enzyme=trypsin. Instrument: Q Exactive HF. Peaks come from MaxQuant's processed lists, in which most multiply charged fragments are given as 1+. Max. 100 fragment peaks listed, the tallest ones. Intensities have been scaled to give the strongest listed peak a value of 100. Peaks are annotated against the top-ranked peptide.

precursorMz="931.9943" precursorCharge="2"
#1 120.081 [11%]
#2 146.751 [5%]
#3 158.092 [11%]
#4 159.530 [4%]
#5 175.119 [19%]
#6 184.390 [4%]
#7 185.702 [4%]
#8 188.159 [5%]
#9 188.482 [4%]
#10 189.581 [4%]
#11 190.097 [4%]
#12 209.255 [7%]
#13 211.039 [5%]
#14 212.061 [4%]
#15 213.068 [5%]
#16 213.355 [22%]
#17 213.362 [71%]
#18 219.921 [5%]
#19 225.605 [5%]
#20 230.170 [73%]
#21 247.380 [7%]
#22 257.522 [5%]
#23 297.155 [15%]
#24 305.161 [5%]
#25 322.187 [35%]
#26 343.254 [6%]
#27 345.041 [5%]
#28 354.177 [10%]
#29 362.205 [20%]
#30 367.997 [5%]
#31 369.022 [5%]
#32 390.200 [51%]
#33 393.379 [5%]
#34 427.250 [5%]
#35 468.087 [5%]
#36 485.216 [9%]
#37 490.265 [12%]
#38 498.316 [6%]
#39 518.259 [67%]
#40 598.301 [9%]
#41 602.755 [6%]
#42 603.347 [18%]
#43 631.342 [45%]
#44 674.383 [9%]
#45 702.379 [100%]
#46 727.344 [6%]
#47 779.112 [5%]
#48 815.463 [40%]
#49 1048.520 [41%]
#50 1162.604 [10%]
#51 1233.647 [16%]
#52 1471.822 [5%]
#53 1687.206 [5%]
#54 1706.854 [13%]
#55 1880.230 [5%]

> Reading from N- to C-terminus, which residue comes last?
Arginine (R).

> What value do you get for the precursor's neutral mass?
Take the m/z, subtract 1.00728, multiply what remains by 2, and you get 1861.974 Da.

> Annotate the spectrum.
- 175.119: y(1) +R
- 322.187: y(2) +F
- 1048.520: y(9)
- 390.200: b(1) +(tmt)-C(cam)
- 518.259: b(2) +Q
- 631.342: b(3) +I
- 702.379: b(4) +A
- 815.463: b(5) +I
- 158.092: y(1)-NH3
- 305.161: y(2)-NH3
- 362.205: a(1)
- 490.265: a(2)
- 603.347: a(3)
- 674.383: a(4)
- 297.155: internal PAQ
- 354.177: internal PAQG
- 485.216: internal PAQGM
- 598.301: internal PAQGMI
- 120.081: imm F
- 230.170: whole tag

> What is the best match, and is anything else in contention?
(tmt)-C(cam)QIAIPAQGMIEFR
How sure: 99%

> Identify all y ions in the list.
y1, y2 and y9.

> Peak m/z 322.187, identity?
The ion at m/z 322.187 is y(2), corresponding to the last 2 residues (FR), charge 1+.

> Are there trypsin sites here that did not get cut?
No missed sites.

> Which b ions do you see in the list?
b1, b2, b3, b4 and b5.